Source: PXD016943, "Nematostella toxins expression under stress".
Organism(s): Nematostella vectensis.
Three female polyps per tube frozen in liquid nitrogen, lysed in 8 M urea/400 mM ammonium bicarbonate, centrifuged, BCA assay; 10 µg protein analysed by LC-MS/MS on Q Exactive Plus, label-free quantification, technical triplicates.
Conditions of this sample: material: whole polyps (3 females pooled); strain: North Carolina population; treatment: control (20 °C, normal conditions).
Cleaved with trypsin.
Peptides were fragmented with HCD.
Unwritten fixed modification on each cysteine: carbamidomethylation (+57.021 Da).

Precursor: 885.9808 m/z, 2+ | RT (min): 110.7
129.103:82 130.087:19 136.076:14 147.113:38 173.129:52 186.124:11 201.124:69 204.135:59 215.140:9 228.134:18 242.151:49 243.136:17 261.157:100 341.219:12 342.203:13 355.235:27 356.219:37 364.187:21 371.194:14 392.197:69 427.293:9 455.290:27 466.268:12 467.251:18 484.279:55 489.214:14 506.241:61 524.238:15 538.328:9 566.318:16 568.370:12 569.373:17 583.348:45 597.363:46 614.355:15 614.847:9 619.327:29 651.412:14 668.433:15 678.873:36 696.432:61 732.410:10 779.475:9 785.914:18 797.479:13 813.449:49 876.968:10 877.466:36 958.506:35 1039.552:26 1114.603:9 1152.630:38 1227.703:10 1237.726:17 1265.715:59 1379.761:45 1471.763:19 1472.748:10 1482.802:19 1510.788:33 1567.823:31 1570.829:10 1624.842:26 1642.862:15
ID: SLVDELRPEIINMGGK (prob. 99%)
PTMs: none; Elemental formula: C76H131N21O25S; Calculated monoisotopic mass: 1769.9346 Da; Matched intensity: 69%; Cleavages seen: 13 of 15; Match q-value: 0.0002; Precursor neutral mass: 1769.947 Da; Order not fixed by the main ion series: S1-L2, P8-E9
Explained peaks:
ion	m/z
y3	261.16
y1-18	129.10
y4	392.20
b2	201.12
y5	506.24
y2	204.14
b11	1265.72
a2	173.13
b7	813.45
b12	1379.76
y1	147.11
b10	1152.63
internal-EII	356.22
precursor-17^2	877.47
y12^2	678.87
y9	958.51
b13	1510.79
b14	1567.82
y6	619.33
b9	1039.55
b15	1624.84
y1-17	130.09
a13	1482.80
y13	1471.76
y14^2	785.91
internal-IN	228.13
internal-EL	243.14
a11	1237.73
y11^2	614.36
y5-17	489.21
internal-IIN	341.22
y2-18	186.12
precursor-18^2	876.97
y11	1227.70
y7	732.41
y14	1570.83
internal-EL-28	215.14
y10	1114.60